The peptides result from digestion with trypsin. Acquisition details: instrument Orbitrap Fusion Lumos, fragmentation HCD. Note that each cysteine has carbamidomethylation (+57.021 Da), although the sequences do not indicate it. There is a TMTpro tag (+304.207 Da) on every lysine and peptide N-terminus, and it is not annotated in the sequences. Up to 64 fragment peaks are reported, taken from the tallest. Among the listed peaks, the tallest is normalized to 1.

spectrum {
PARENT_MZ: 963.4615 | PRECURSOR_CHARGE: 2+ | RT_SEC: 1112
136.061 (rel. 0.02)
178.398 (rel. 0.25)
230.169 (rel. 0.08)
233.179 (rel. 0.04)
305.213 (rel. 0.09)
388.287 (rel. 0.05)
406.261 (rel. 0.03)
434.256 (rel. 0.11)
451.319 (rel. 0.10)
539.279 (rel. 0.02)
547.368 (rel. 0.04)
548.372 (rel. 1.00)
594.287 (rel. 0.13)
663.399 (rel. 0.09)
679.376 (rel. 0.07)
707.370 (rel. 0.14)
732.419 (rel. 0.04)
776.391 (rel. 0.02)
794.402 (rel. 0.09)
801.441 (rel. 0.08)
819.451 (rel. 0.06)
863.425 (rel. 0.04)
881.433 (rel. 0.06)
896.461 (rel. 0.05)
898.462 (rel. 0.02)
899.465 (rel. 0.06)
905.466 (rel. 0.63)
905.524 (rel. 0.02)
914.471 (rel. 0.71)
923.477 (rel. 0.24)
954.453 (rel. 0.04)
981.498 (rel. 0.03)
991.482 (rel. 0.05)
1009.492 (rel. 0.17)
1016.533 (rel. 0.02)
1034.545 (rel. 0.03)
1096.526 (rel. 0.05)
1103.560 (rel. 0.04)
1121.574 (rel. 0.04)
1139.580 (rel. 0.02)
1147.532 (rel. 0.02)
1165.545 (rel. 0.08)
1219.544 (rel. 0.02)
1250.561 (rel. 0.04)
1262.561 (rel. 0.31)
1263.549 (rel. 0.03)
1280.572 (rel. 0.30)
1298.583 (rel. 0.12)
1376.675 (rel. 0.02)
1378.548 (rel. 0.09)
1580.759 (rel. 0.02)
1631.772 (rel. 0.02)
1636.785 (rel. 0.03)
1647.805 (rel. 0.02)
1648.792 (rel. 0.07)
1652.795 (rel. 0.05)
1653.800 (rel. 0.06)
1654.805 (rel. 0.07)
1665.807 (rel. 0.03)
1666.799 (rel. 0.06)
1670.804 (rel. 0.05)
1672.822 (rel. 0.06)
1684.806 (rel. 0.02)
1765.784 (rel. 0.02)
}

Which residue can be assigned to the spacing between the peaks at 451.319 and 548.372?
A gap of 97.053 fits proline (P), residue mass 97.053.

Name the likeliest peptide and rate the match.
ECISSQSS[Phospho]DPK
Certainty: almost certain

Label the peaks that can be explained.
- 305.213: tag ion
- 406.261: a1
- 434.256: b1
- 451.319: y1
- 548.372: y2
- 594.287: b2
- 663.399: y3
- 679.376: a3
- 707.370: b3
- 732.419: y4-H3PO4
- 776.391: b4-H2O
- 794.402: b4
- 819.451: y5-H3PO4
- 863.425: b5-H2O
- 881.433: b5
- 914.471: p-H3PO4(2+)
- 954.453: p-H2O(2+)
- 981.498: a6
- 991.482: b6-H2O
- 1009.492: b6
- 1034.545: y7-H3PO4
- 1096.526: b7
- 1121.574: y8-H3PO4
- 1165.545: b8-H3PO4
- 1219.544: y8
- 1280.572: b9-H3PO4
- 1378.548: b9

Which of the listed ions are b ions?
b1, b2, b3, b4, b5, b6, b7 and b9.

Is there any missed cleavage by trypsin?
There are none.